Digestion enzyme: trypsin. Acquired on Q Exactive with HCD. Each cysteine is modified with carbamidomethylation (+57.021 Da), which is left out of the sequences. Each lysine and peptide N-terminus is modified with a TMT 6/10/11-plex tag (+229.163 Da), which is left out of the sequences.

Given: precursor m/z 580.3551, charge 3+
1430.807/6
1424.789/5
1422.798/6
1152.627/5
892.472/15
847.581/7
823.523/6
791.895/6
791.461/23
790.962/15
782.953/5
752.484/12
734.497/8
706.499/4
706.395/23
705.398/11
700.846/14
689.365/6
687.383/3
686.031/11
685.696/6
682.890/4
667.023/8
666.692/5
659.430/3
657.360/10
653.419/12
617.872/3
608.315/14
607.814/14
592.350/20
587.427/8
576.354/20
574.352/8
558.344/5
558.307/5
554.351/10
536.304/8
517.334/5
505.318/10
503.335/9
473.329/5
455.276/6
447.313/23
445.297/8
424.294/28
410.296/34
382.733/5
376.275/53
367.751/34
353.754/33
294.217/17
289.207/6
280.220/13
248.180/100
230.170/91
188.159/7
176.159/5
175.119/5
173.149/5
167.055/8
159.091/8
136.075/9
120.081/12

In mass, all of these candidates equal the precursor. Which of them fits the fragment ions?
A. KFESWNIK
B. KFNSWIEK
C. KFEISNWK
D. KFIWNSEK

Final answer: D, KFIWNSEK. Tally of matched b and y ions: 6 for A, 8 for B, 6 for C and 15 for D.

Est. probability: 99%
Fragment ions: 120.081 (imm F), 159.091 (imm W), 230.170 (whole tag), 294.217 (b1^2), 367.751 (b2^2), 376.275 (y1), 424.294 (b3^2), 505.318 (y2), 517.334 (b4^2), 574.352 (b5^2), 587.427 (b1), 592.350 (y3), 617.872 (b6^2), 689.365 (y4-NH3), 706.395 (y4), 706.499 (a2), 734.497 (b2), 847.581 (b3), 892.472 (y5), 1152.627 (y7)